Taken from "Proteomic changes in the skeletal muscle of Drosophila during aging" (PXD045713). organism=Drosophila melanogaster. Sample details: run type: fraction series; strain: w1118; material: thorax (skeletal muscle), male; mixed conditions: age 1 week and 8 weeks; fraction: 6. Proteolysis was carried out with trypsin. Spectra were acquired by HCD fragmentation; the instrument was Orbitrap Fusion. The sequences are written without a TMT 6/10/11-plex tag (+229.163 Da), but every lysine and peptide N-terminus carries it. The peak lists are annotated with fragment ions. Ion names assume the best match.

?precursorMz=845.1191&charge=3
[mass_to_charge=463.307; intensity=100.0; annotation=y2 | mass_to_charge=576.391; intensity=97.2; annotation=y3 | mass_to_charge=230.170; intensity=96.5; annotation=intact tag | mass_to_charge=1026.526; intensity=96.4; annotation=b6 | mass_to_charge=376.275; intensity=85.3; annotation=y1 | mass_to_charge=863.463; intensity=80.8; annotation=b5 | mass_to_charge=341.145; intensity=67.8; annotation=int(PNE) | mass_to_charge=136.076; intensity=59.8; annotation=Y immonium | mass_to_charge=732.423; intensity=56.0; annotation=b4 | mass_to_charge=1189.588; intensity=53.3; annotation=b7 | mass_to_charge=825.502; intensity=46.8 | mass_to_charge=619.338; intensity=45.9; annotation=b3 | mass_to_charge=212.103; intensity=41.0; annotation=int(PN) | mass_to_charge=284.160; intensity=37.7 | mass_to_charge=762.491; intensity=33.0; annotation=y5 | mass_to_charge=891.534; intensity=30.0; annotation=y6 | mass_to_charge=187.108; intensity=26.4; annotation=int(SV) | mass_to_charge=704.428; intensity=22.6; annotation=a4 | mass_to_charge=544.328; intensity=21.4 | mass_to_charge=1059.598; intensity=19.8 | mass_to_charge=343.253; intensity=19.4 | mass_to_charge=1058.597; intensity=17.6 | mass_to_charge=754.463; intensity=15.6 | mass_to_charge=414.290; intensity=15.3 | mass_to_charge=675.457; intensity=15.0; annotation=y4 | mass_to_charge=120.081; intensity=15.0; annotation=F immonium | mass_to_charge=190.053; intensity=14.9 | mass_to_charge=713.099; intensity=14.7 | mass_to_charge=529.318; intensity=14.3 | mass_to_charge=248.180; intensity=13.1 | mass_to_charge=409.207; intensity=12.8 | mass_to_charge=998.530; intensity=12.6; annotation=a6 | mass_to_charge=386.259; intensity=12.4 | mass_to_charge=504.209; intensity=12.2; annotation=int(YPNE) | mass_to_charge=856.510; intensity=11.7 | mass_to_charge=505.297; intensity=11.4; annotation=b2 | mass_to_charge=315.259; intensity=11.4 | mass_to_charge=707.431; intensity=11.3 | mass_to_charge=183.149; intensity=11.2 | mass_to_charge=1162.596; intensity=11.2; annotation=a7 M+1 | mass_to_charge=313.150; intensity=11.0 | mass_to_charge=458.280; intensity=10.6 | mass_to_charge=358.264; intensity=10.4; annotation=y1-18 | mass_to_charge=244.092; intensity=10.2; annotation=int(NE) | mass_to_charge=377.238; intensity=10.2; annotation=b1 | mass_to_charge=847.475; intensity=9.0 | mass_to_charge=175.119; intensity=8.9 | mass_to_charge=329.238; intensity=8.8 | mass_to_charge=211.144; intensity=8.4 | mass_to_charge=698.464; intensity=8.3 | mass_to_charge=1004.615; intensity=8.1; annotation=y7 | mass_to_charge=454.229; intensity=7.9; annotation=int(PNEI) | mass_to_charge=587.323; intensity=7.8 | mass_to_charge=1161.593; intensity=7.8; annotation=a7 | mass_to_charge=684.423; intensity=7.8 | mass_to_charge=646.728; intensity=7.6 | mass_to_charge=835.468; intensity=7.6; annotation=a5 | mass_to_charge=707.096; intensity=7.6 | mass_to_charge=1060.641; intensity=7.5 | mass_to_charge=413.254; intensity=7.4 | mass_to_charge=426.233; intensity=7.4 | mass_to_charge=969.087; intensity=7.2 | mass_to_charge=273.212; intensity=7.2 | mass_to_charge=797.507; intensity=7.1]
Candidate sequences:
1) FQNIMYYPNEIESVISK | secure, 99%
Modifications: only the fixed ones | Chemical formula: C111[13C]8H183N23[15N]2O33S | Calculated monoisotopic mass: 2532.3340 Da | Intensity explained: 71% | Bonds covered: 14 of 16 | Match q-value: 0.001 | From protein: Acyl-CoA synthetase X3 (Acsx3, Q9VDU1) | Location: 434-450 | Taxon: Drosophila melanogaster | Precursor neutral mass: 2532.335 Da | Order taken from the database: P8-E10